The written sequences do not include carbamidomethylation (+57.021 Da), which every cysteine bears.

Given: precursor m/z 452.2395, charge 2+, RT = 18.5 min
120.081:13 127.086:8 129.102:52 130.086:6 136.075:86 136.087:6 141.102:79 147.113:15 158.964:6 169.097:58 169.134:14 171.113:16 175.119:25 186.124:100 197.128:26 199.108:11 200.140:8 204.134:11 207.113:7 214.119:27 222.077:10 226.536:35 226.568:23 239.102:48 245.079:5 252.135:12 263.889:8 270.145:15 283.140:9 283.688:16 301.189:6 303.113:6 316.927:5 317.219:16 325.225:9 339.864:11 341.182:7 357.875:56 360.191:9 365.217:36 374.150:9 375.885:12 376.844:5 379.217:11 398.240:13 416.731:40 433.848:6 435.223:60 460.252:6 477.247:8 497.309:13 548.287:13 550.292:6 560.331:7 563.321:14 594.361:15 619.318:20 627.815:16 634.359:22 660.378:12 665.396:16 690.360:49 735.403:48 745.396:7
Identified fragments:
mz,ion
147.113,y1 +K
204.134,y2 +G
317.219,y3 +L
477.247,y4 +C
548.287,y5 +A
619.318,y6 +A
690.360,y7 +A
214.119,b2 +NV
129.102,y1-H2O
130.086,y1-NH3
186.124,a2
Match: NVAAACLGK
Conf.: about even, 50%
Next best: NVAAACIGK, about even, 50%
The I/L forms fit the peaks equally well.

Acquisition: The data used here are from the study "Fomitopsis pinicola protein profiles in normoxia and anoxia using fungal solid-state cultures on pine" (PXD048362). The origin of the sample is Fomitopsis pinicola. Enzyme: trypsin. The instrument in this experiment was Orbitrap Exploris 480.